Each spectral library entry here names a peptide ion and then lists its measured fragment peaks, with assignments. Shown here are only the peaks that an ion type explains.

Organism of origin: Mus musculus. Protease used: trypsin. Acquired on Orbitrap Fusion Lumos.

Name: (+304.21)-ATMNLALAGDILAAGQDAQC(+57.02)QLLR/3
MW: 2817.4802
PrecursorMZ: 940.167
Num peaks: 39
157.13 3 internal LA-CO
175.12 13 y1+
185.13 6 internal LA
199.18 2 internal IL-CO
227.17 2 internal IL
242.15 2 internal QL
244.09 5 internal QD
288.20 6 y2+
289.10 3 internal QC(+57.02)
301.11 2 internal GQD
305.21 6 cleaved tag
315.13 3 internal QDA
357.18 9 internal LAGD
372.15 2 internal AGQD
376.25 7 b1+
401.29 3 y3+
402.18 2 internal C(+57.02)QL
443.19 2 internal QDAQ
477.30 7 b2+
529.34 2 y4+
608.34 11 b3+
689.37 7 y5+
722.38 85 b4+
807.47 6 a5+
817.43 5 y6+
835.46 69 b5+
888.47 31 y7+
906.50 100 b6+
1003.50 11 y8+
1019.58 30 b7+
1090.62 10 b8+
1131.55 6 y9+
1171.55 2 y10-NH3+
1188.57 36 y10+
1244.66 3 b10-H2O+
1259.61 27 y11+
1262.67 15 b10+
1330.65 24 y12+
1443.73 14 y13+
Reliability: high

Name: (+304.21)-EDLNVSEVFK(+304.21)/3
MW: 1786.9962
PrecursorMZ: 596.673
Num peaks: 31
120.08 11 imm F
189.09 2 internal SE-CO
199.07 3 internal SE-H2O
217.08 8 internal SE
228.13 2 internal LN
298.14 2 internal VSE-H2O
305.21 7 cleaved tag
316.15 2 internal VSE
434.26 9 b1+
451.32 49 y1+
531.27 2 b2-H2O+
549.28 55 b2+
598.39 63 y2+
634.37 3 a3+
662.37 43 b3+
697.46 14 y3+
748.41 8 a4+
758.40 2 b4-H2O+
776.41 100 b4+
808.49 1 y4-H2O+
826.50 5 y4+
847.48 3 a5+
875.48 14 b5+
913.53 6 y5+
944.50 10 b6-H2O+
945.48 3 b6-NH3+
962.51 7 b6+
1063.56 2 a7+
1073.54 3 b7-H2O+
1074.53 1 b7-NH3+
1091.55 9 b7+
Reliability: high

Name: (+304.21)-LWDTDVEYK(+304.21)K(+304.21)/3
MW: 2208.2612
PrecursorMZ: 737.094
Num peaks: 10
136.08 14 imm Y
159.09 14 imm W
305.21 98 cleaved tag
390.30 22 a1+
418.30 54 b1+
451.32 100 y1+
604.38 6 b2+
719.40 20 b3+
935.47 34 b5+
1163.59 8 b7+
Reliability: high

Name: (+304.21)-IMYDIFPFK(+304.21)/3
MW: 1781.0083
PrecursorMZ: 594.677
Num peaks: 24
120.08 38 imm F
136.08 7 imm Y
217.13 10 internal FP-CO
245.13 3 internal FP
279.10 4 internal YD
299.70 1 y2++
305.21 9 cleaved tag
348.22 15 y3++
390.30 6 a1+
410.14 2 internal MYD
418.30 25 b1+
451.32 40 y1+
521.35 1 a2+
549.34 19 b2+
598.39 33 y2+
684.40 2 a3+
695.44 39 y3+
712.40 7 b3+
827.43 100 b4+
842.51 5 y4+
912.52 4 a5+
940.51 19 b5+
1059.58 1 a6+
1087.58 2 b6+
Reliability: high

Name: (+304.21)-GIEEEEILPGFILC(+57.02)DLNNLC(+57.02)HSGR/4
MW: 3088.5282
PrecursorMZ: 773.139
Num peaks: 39
110.07 11 imm H
120.08 38 imm F
155.08 51 internal PG
175.12 13 y1+
211.14 5 internal LP
225.10 5 internal HS
232.14 5 y2+
241.08 17 internal EE-H2O
259.09 17 internal EE
276.06 6 internal C(+57.02)D
298.10 6 internal C(+57.02)H
302.15 65 internal PGF
305.21 21 cleaved tag
318.18 5 internal GFI
319.17 16 y3+
362.24 19 b1+
389.15 9 internal LC(+57.02)D
415.23 16 internal LPGF
447.32 7 a2+
456.23 16 y4+
475.32 38 b2+
528.32 6 internal PGFIL
604.36 49 b3+
616.26 17 y5+
705.41 5 a4+
729.34 8 y6+
733.40 58 b4+
834.45 10 a5+
843.39 10 y7+
862.45 57 b5+
957.43 20 y8+
963.49 16 a6+
991.49 100 b6+
1070.51 28 y9+
1104.57 13 b7+
1168.51 5 y10-NH3+
1185.54 22 y10+
1345.57 39 y11+
1458.65 29 y12+
Reliability: high